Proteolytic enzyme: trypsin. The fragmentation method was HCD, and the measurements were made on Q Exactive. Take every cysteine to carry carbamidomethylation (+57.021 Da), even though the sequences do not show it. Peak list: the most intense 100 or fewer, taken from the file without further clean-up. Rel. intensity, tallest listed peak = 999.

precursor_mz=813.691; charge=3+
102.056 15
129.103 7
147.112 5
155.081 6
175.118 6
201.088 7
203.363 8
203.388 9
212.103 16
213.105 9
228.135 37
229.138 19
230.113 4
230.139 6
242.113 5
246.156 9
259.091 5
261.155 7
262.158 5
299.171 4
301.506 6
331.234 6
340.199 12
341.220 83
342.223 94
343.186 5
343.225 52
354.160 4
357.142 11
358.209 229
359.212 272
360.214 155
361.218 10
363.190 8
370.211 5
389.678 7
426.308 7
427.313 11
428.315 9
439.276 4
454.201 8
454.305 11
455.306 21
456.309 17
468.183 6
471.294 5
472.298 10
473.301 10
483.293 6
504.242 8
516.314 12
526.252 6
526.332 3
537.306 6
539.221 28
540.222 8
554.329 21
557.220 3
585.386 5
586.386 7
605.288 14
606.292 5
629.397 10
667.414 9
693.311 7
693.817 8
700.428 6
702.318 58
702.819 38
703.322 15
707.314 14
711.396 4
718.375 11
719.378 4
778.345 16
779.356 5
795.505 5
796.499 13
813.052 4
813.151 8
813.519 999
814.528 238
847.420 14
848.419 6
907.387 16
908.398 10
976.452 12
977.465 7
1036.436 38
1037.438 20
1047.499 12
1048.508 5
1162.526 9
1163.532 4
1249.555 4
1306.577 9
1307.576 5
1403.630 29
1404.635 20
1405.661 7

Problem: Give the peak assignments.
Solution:
- y(1), 175.118
- y(2), 246.156
- y(4), 504.242
- y(5), 605.288
- y(6), 718.375
- y(7), 847.420
- y(8), 976.452
- y(9), 1047.499
- y(10), 1162.526
- y(11), 1249.555
- y(12), 1306.577
- y(13), 1403.630
- y(13) 2+, 702.318
- b(5), 468.183
- b(6), 539.221
- b(8), 707.314
- b(8) 2+, 354.160
- b(9), 778.345
- b(9) 2+, 389.678
- b(10), 907.387
- b(10) 2+, 454.201
- b(11), 1036.436
- y(13)-H2O 2+, 693.311
- int. PGS, 242.113
- int. PGSD, 357.142
- int. PGSDAE, 557.220
- imm(E), 102.056
- b(6) isotope, 540.222
- y(5) isotope, 606.292
- y(13)-H2O 2+ isotope, 693.817
- y(13) 2+ isotope, 702.819
- y(13) 2+ 2nd isotope, 703.322
- y(6) isotope, 719.378
- b(9) isotope, 779.356
- y(7) isotope, 848.419
- b(10) isotope, 908.398
- b(11) isotope, 1037.438
- y(9) isotope, 1048.508
- y(10) isotope, 1163.532
- y(12) isotope, 1307.576
- y(13) isotope, 1404.635

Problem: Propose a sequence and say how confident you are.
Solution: SGHGEAPAAEEPGSDAEELTEEAR
P(correct): 99%

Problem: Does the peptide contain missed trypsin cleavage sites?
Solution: None.

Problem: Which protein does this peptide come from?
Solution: Nucleolar RNA helicase 2 (LOC423693, A0A8V0ZTR5, Gallus gallus), residues 96 to 119.